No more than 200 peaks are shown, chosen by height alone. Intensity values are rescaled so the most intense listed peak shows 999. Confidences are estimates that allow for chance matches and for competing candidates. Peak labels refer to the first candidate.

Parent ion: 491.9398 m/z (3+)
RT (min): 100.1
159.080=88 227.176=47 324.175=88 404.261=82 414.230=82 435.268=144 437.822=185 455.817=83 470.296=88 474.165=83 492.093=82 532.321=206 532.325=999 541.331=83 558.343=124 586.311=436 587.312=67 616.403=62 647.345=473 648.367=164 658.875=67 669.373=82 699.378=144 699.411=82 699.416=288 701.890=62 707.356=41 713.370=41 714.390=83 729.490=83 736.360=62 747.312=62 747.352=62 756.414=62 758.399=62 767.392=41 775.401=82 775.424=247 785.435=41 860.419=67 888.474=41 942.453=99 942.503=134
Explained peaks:
LL internal	227.176
y5 2+	324.175
b8 2+	414.230
y3	435.268
KDLL internal	470.296
y4	532.325
b6	586.311
b6 isotope	587.312
y5	647.345
b7	699.411
y12 2+	701.890
y6	775.401
y7	888.474
b9	942.503
Likeliest peptide: ASAKDLLQDPFLR (99%)
Modifications: none
Explained intensity: 50%
Bonds covered: 6 of 12
Protein match: non-specific serine/threonine protein kinase (D915_006992, A0A4E0R5J1)
Position in protein: 447-459
Observed mass: 1472.798 Da
Residues the ladder does not order: S2-L6, F11-R13

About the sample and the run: Taxonomy: Fasciola hepatica. Recorded for this sample: material: extracellular vesicles from excretory-secretory products; time: adult stage, 5 h culture; extract: gravity flow dialysis isolation. The protease here was trypsin.